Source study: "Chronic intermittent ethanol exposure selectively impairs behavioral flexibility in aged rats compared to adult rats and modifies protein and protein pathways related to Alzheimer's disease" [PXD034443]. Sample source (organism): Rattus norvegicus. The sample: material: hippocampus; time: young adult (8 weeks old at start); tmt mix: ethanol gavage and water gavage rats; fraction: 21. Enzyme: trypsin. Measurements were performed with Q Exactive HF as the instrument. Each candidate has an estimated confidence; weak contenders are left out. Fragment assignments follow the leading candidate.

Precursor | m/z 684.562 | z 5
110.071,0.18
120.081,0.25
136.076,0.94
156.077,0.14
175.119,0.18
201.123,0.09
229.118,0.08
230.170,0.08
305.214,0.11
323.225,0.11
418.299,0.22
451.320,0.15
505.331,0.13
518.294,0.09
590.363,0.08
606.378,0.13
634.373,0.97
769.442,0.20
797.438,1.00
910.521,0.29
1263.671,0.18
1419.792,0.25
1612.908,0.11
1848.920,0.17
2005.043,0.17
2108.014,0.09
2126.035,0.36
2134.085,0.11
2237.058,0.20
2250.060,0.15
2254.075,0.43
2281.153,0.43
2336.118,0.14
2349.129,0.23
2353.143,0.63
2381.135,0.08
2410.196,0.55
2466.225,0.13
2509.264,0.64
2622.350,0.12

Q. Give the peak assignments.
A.
ion	m/z
y1 +R	175.119
y4 +ELT	518.294
y9	1419.792
y14	2005.043
y15 +E	2134.085
y16 +F	2281.153
y17 +E	2410.196
y18 +V	2509.264
y19 +I	2622.350
b1 +[TMTpro]-I	418.299
b2 +S	505.331
b3 +E	634.373
b4 +Y	797.438
b5 +I	910.521
a3	606.378
a4	769.442
internal VE-CO	201.123
internal VE	229.118
imm F	120.081
imm Y	136.076
tag ion	305.214

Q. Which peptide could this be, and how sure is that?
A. [TMTpro]-ISEYIVEFEGNREEPGK[TMTpro]WEELTR (confidence 99%)

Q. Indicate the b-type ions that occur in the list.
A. b1, b2, b3, b4 and b5.